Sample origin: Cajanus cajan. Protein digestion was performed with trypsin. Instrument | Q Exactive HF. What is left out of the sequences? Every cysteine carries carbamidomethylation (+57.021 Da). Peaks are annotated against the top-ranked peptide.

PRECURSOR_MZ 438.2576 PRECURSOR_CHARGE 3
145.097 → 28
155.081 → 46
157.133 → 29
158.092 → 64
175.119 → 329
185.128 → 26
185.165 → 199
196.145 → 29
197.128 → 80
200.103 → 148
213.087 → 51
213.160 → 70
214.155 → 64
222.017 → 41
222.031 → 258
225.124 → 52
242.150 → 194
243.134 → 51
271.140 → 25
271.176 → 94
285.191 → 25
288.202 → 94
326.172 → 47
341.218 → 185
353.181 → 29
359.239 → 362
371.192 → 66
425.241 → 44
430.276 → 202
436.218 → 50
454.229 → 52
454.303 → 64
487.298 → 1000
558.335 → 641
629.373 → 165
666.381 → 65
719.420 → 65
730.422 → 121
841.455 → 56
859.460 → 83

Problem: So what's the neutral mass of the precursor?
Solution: The value is 1311.751 Da, the product of (m/z − 1.00728) and 3.

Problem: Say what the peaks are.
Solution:
  175.119 y1 +R
  288.202 y2 +I
  359.239 y3 +A
  430.276 y4 +A
  487.298 y5 +G
  558.335 y6 +A
  629.373 y7 +A
  730.422 y8 +T
  859.460 y9 +E
  213.160 b2 +VL
  341.218 b3 +Q
  454.303 b4 +L
  158.092 y1-17
  271.176 y2-17
  841.455 y9-18
  666.381 b6-18
  185.165 a2
  157.133 int(AI-28)
  185.128 int(AI)
  200.103 int(AAG)
  214.155 int(LQ-28)
  225.124 int(LE-18)
  242.150 int(LQ)
  243.134 int(LE)
  271.140 int(AAGA)
  353.181 int(QLE-18)
  371.192 int(QLE)

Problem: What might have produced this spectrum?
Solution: VLQLETAAGAAIR
Estimated probability: 0.99